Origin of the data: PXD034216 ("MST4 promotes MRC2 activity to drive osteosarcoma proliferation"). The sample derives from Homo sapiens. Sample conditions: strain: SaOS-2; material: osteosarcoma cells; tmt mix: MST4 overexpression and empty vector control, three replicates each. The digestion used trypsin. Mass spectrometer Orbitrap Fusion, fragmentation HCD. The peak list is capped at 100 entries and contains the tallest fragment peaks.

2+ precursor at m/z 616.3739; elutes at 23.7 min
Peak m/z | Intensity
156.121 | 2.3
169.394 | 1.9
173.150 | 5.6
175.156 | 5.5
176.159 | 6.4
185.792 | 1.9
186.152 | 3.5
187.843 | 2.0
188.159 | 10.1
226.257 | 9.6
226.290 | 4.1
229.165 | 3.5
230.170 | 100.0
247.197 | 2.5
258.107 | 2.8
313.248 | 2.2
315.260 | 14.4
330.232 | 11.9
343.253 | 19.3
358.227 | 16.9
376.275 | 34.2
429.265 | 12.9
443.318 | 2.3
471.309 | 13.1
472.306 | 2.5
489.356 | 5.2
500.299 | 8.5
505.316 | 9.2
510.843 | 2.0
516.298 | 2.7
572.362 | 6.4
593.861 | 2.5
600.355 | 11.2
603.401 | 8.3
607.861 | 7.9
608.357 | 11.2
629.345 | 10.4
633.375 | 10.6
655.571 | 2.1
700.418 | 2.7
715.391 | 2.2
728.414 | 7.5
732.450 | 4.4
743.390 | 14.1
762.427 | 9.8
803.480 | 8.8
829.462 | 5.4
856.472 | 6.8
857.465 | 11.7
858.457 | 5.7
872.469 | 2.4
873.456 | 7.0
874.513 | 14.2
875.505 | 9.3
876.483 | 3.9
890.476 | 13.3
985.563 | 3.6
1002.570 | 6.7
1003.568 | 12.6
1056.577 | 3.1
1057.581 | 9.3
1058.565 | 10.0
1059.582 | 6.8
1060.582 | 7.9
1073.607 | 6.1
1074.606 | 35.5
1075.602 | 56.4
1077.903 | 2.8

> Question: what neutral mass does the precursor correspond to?
From (m/z − 1.00728) × 2 we get 1230.733 Da.

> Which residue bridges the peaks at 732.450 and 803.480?
Peak-to-peak difference 71.030; matches alanine (A), residue mass 71.037.

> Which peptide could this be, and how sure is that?
[TMT6plex]-QAAENIK[TMT6plex] (very high)

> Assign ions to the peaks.
230.17 = intact tag | 330.23 = a1 | 358.23 = b1 | 376.28 = y1 | 429.27 = b2 | 472.31 = a3 | 489.36 = y2 | 500.30 = b3 | 603.40 = y3 | 607.86 = prec-NH3++ | 608.36 = prec-NH3++ M+1 | 629.35 = b4 | 715.39 = a5 | 732.45 = y4 | 743.39 = b5 | 803.48 = y5 | 856.47 = b6 | 874.51 = y6

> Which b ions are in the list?
b1, b2, b3, b4, b5 and b6.

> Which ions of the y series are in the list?
y1, y2, y3, y4, y5 and y6.

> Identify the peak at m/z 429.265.
It is b2 at m/z 429.265: the first 2 residues (QA), charge 1+.

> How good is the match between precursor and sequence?
Theoretical m/z = 616.3742, thus error = -0.4 ppm.